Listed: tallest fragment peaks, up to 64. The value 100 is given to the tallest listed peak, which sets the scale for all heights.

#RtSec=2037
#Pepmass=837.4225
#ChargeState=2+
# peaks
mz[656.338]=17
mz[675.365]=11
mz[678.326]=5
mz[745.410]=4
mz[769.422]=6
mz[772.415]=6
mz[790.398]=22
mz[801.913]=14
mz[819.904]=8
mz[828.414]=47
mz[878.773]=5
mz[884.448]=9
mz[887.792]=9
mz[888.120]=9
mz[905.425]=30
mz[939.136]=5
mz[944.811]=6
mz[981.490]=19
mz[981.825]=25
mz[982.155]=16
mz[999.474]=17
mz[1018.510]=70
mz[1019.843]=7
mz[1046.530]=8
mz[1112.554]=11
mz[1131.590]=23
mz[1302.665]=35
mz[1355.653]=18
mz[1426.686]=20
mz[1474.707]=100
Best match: AKGDGNILDDLNEATK
Conf.: 99%
Other contenders: none found
Modified residues: none
Elemental formula: C69H116N20O28
Monoisotopic mass: 1672.8268 Da
Error: +2.2 ppm
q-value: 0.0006
Cleavage: one end was not made by the enzyme
What each peak is: 675.37 y6, 790.40 y7, 905.43 y8, 1018.51 y9, 1131.59 y10, 1302.67 y12, 1474.71 y14, 801.91 y15^2, 656.34 b7, 769.42 b8, 884.45 b9, 999.47 b10, 1112.55 b11, 1355.65 b13, 678.33 b13^2, 1426.69 b14, 828.41 precursor-18^2

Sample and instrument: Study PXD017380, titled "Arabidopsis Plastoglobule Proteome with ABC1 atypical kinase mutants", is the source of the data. Biological source: Arabidopsis thaliana. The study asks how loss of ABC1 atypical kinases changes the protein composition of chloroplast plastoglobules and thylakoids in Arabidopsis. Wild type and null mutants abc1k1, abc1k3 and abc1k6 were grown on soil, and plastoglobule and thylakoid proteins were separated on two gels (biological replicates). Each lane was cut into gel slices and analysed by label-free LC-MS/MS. Conditions of this sample: strain: Col-0; time: 2.5 weeks growth; medium: soil, 16 hour photoperiod. The digestion used trypsin. Measured on Q Exactive.